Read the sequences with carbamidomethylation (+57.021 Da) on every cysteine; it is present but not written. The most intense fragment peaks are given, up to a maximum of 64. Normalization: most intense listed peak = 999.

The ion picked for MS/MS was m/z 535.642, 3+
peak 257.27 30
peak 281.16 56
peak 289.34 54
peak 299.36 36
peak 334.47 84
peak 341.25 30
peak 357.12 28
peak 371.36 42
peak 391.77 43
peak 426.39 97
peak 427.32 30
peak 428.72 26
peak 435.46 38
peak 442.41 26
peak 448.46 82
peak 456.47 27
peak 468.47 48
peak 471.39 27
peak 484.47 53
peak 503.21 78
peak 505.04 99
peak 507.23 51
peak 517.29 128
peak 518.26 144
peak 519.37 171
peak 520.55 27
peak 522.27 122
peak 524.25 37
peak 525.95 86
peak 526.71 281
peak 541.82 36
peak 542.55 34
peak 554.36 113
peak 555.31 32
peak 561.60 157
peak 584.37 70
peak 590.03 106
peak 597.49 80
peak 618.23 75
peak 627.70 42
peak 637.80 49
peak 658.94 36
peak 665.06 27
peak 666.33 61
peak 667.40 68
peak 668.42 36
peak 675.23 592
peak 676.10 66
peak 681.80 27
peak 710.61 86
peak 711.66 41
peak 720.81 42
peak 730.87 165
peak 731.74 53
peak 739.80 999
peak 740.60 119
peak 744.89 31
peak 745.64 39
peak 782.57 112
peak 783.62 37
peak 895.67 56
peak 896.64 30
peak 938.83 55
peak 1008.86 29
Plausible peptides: {"LE[+14.0157]NLLLLDLQHNR": "80%"}
What each peak is:
257.27,b2
289.34,y2
334.47,y5 2+
371.36,b3
426.39,y3
427.32,y3 iso1
448.46,y7 2+
484.47,b4
505.04,y8 2+
526.71,b9 2+
554.36,y4
555.31,y4 iso1
561.60,y9 2+
597.49,b5
667.40,y5
668.42,y5 iso1
675.23,y11 2+
710.61,b6
711.66,b6 iso1
782.57,y6
783.62,y6 iso1
895.67,y7
896.64,y7 iso1
938.83,b8

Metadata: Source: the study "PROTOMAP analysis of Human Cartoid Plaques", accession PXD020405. Sample source (organism): Homo sapiens. Conditions of this sample: material: carotid atherosclerotic plaque tissue; clinical group: carotid atherosclerosis; method: SDS-PAGE in-gel tryptic digest, label-free LC-MS/MS; fraction: gel band 9. The peptides come from proteins digested with trypsin. Ion dissociation was performed by CID. Fragments were measured at unit resolution, so match them within 0.5 m/z.